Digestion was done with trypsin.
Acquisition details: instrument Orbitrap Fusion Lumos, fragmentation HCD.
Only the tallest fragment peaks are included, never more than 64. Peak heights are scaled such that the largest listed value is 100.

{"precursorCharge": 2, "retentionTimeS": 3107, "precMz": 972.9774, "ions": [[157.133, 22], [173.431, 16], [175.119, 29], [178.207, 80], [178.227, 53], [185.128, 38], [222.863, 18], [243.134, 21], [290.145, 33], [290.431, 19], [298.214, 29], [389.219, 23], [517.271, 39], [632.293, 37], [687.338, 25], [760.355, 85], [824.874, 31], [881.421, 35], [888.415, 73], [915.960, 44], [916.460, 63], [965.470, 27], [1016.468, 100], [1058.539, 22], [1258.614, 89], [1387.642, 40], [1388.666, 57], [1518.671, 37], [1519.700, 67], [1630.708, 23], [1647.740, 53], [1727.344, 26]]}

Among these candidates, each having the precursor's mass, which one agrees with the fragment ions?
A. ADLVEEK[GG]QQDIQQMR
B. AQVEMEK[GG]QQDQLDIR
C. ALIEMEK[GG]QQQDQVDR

Pick C, ALIEMEK[GG]QQQDQVDR.

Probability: 99%
Peak annotations:
  1016.468 y8
  1258.614 y9
  760.355 y6
  888.415 y7
  1647.740 y12
  1387.642 y10
  517.271 y4
  185.128 b2
  1518.671 y11
  632.293 y5
  290.145 y2
  175.119 y1
  298.214 b3
  687.338 b6
  1630.708 y12-NH3
  389.219 y3
  157.133 a2
  243.134 IE internal